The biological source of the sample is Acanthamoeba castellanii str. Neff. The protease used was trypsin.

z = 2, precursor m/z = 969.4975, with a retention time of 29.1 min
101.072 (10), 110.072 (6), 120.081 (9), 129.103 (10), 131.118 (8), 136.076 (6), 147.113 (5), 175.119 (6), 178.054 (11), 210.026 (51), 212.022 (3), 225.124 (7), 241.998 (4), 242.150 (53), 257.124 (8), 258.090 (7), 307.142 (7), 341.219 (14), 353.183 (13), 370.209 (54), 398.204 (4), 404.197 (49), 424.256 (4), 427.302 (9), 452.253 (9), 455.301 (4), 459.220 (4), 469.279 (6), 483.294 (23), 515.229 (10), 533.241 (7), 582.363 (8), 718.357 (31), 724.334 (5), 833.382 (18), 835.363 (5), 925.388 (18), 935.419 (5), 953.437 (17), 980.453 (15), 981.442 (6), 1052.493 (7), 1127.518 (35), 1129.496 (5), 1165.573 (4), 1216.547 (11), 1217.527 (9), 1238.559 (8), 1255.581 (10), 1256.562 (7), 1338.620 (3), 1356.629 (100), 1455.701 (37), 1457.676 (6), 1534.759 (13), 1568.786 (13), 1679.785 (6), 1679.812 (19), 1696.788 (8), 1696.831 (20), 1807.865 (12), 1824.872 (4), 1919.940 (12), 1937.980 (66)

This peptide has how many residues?
Residue count: 16.

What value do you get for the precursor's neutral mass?
The calculation (m/z − 1.00728) × 2 returns 1936.980 Da.

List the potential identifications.
IQQLVTQFFN(+0.98)GKEPC(+57.02)K
Estimated confidence: near certain, 99%
Not ruled out: none in contention

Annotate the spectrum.
147.113 is y(1); 307.142 is y(2); 404.197 is y(3); 533.241 is y(4); 718.357 is y(6); 833.382 is y(7); 980.453 is y(8); 1127.518 is y(9); 1255.581 is y(10); 1356.629 is y(11); 1455.701 is y(12); 1568.786 is y(13); 1696.831 is y(14); 242.150 is b(2); 370.209 is b(3); 483.294 is b(4); 582.363 is b(5); 129.103 is y(1)-H2O; 515.229 is y(4)-H2O; 1238.559 is y(10)-NH3; 1338.620 is y(11)-H2O; 1679.812 is y(14)-NH3; 1807.865 is y(15)-NH3; 225.124 is b(2)-NH3; 353.183 is b(3)-NH3; 455.301 is a(4); 1937.980 is parent; 257.124 is internal QQ; 258.090 is internal PC(+57.02); 341.219 is internal QLV; 469.279 is internal QQLV; 101.072 is imm Q; 120.081 is imm F

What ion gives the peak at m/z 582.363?
m/z 582.363 is identified as b(5), representing the first 5 residues (IQQLV), charge 1+.